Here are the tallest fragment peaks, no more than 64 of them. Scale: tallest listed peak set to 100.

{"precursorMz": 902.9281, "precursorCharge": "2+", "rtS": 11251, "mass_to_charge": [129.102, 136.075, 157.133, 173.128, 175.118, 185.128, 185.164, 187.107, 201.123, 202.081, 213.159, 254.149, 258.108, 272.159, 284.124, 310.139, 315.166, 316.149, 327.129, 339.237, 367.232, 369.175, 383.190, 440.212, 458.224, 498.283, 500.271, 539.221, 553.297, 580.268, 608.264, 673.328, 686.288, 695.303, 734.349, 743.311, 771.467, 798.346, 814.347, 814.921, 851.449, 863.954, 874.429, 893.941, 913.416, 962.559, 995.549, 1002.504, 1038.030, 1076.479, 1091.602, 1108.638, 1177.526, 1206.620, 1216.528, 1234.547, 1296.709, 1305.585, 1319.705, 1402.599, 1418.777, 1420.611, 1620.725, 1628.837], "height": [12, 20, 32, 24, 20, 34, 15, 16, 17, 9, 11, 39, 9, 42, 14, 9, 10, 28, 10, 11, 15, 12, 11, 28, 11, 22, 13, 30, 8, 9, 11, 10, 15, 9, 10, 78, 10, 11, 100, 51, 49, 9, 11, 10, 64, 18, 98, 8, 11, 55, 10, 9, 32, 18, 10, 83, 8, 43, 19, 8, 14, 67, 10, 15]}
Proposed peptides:
#1 ALSIDAGTYVAGFSNM[Dioxidation]R [85%]
PTMs: dioxidation on M16; Formula: C77H121N21O27S; Matched intensity: 60%
Peak identities: 814.35: y7; 1234.55: y11; 743.31: y6; 1420.61: y13; 913.42: y8; 1076.48: y9; 1305.59: y12; 272.16: b3; 254.15: b3-18; 185.13: b2; 1177.53: y10; 157.13: a2; 539.22: y4; 316.15: internal SID; 173.13: internal LS-28; 136.08: immonium Y; 175.12: y1; 201.12: internal LS; 686.29: y5; 367.23: b4-18; 500.27: b5; 874.43: b9-18; 1620.73: y15; 1216.53: y11-18; 202.08: internal SN; 553.30: b6-18; 1402.60: y13-18

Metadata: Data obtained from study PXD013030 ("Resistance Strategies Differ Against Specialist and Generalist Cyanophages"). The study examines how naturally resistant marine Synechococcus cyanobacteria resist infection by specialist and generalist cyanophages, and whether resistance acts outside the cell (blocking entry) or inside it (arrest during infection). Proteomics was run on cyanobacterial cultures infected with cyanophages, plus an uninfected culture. Enzyme: trypsin. Instrument: Q Exactive; fragmentation: HCD.